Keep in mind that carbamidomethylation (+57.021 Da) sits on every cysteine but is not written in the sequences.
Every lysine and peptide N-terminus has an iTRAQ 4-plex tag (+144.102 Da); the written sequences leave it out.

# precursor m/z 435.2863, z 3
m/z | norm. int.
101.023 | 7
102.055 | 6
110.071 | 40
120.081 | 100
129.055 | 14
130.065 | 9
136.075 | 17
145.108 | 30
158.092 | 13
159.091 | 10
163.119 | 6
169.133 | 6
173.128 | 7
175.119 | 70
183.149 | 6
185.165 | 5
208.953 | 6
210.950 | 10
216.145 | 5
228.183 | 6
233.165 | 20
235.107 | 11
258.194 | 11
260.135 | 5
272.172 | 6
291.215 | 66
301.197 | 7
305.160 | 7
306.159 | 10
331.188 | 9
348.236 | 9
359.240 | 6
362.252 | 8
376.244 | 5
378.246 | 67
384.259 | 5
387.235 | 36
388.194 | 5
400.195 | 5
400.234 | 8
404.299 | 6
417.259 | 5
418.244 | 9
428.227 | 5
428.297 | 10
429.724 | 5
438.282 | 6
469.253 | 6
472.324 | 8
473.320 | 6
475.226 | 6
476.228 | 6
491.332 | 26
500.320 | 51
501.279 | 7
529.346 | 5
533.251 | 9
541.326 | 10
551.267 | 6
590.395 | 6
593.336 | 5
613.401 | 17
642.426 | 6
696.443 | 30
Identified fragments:
m/z 291.22: y1 +K
m/z 378.25: y2 +S
m/z 491.33: y3 +L
m/z 590.40: y4 +V
m/z 258.19: b1 +L
m/z 387.24: b2 +E
m/z 500.32: b3 +I
m/z 613.40: b4 +L
m/z 473.32: y3-H2O
m/z 696.44: b5-H2O
m/z 359.24: a2
m/z 472.32: a3
m/z 102.06: E immonium
m/z 145.11: cleaved tag
Suggested sequence: LEILTVLSK
Confidence: 99%
Mods: only the fixed ones; Molecular formula: C55[13C]6H110N12[15N]2O16; Precursor mass error: +0.3 ppm; Share of listed intensity explained: 39%; Bond coverage: 8 of 8; Protein match: Peroxisomal ATPase PEX1 (Pex1, Q5BL07); Residues: 1015-1023; Species: Mus musculus; Residues the ladder does not order: none

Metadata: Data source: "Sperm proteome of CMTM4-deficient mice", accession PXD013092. Sample: Mus musculus. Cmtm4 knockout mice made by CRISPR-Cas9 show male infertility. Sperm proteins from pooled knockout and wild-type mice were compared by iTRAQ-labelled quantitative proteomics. Recorded for this sample: material: sperm; itraq mix: Cmtm4 knockout and wild type. Peptides were generated by digestion with trypsin. Note that the instrument was Q Exactive.